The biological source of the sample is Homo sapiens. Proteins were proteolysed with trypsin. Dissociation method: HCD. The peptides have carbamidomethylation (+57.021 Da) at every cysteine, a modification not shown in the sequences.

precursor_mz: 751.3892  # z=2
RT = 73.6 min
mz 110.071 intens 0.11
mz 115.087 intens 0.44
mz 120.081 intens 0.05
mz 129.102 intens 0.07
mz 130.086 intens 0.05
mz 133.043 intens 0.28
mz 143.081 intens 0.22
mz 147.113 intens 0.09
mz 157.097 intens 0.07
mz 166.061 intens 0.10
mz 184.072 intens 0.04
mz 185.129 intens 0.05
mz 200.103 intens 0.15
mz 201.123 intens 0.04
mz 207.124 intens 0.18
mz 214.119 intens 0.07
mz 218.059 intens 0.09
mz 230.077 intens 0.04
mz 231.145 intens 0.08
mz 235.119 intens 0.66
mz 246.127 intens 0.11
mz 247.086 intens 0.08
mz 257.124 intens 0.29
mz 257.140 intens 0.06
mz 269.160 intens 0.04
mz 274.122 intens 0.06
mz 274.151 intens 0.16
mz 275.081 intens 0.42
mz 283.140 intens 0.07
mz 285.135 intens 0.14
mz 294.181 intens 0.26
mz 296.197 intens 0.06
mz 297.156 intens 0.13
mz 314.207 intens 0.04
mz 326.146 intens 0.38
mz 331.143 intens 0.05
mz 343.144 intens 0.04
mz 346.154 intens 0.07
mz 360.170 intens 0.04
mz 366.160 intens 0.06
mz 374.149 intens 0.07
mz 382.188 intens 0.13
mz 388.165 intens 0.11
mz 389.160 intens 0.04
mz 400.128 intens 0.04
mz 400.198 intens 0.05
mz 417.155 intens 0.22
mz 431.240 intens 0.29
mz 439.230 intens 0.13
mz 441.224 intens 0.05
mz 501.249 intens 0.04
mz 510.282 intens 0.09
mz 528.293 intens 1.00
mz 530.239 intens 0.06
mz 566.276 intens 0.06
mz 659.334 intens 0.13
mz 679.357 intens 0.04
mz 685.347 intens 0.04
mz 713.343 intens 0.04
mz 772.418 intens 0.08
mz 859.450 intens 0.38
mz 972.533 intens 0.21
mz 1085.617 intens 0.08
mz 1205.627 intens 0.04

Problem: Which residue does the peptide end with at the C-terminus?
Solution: Lysine (K)

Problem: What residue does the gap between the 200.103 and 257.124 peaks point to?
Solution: That is a gap of 57.021, so it matches glycine (G) (residue mass 57.021).

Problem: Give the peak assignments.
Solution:
imm(H): 110.07
a1: 115.09
imm(F): 120.08
y1-H2O: 129.10
y1-NH3: 130.09
imm(C(cam)): 133.04
b1: 143.08
y1: 147.11
b2: 200.10
internal LS: 201.12
internal PH-CO: 207.12
internal GC: 218.06
internal PH: 235.12
internal CL-CO: 246.13
b3: 257.12
internal HF-CO: 257.14
internal CL: 274.12
internal GGC: 275.08
internal HF: 285.14
y2: 294.18
internal LLS-H2O: 296.20
internal LLS: 314.21
internal GCL: 331.14
internal MPH: 366.16
internal PHF: 382.19
internal GGCL: 388.17
a4: 389.16
b4: 417.16
y3: 431.24
y4-H2O: 510.28
y4: 528.29
b5: 530.24
y5: 659.33
y6: 772.42
y7: 859.45
y8: 972.53
y9: 1085.62

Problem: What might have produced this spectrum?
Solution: [+43.0058]-VGGCLLSLMPHFK
Confidence in the match: near certain, 99%

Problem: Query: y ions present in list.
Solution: y1, y2, y3, y4, y5, y6, y7, y8 and y9.

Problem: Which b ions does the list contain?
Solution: b1, b2, b3, b4 and b5.

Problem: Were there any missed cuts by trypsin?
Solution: Zero missed sites.

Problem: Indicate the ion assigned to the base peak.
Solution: The peak at m/z 528.293 comes from y4, that is, the last 4 residues (PHFK), charge 1+.